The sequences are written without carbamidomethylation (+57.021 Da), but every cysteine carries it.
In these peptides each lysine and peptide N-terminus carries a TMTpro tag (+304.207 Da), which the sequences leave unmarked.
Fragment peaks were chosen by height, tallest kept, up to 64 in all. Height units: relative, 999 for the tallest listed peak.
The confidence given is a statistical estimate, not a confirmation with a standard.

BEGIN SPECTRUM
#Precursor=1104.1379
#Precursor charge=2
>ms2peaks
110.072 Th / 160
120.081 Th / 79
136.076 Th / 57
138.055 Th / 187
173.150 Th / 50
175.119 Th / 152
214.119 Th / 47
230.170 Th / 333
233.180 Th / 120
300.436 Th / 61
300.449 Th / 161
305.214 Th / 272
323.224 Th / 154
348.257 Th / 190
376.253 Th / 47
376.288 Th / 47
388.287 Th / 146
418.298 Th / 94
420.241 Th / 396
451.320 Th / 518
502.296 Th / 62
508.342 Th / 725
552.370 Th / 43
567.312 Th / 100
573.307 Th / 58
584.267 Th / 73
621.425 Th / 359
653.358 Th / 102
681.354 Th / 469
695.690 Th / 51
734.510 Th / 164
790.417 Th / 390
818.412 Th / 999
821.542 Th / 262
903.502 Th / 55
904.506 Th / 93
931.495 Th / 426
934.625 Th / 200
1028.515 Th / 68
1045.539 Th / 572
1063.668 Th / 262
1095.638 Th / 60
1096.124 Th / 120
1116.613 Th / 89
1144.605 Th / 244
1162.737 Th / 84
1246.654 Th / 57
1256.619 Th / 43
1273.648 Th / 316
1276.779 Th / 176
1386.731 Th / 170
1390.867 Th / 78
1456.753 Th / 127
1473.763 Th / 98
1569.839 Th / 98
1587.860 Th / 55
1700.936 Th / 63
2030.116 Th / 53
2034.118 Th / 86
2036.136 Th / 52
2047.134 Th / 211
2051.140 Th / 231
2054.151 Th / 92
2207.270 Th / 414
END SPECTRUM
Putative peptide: DFNHINVELSLLGK
Assignment confidence: 99%
PTMs: only the fixed ones | Molecular formula: C88[13C]14H165N21[15N]4O28 | Precursor error: +0.2 ppm | Explained intensity: 70% | Cleavages seen: 13 of 13 | From protein: Large ribosomal subunit protein uL6 (RPL9, P32969) | Position in protein: 37-50 | Protein's organism: Homo sapiens | Precursor neutral mass: 2206.261 Da
Annotation: 451.320 y1, 508.342 y2, 621.425 y3, 734.510 y4, 821.542 y5, 934.625 y6, 1063.668 y7, 1162.737 y8, 1276.779 y9, 420.241 b1, 567.312 b2, 681.354 b3, 818.412 b4, 931.495 b5, 1045.539 b6, 1144.605 b7, 1273.648 b8, 1386.731 b9, 1473.763 b10, 1028.515 b6-17, 1256.619 b8-17, 653.358 a3, 790.417 a4, 903.502 a5, 1116.613 a7, 2207.270 precursor, 214.119 NV internal, 110.072 immonium H, 120.081 immonium F, 305.214 whole tag

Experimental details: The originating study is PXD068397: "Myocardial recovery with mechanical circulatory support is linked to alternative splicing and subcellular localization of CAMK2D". The analysed material came from Homo sapiens. Proteins were proteolysed with trypsin. Acquired on Q Exactive HF-X. Where isotope peaks gave a fragment's charge, it was converted to its singly charged m/z.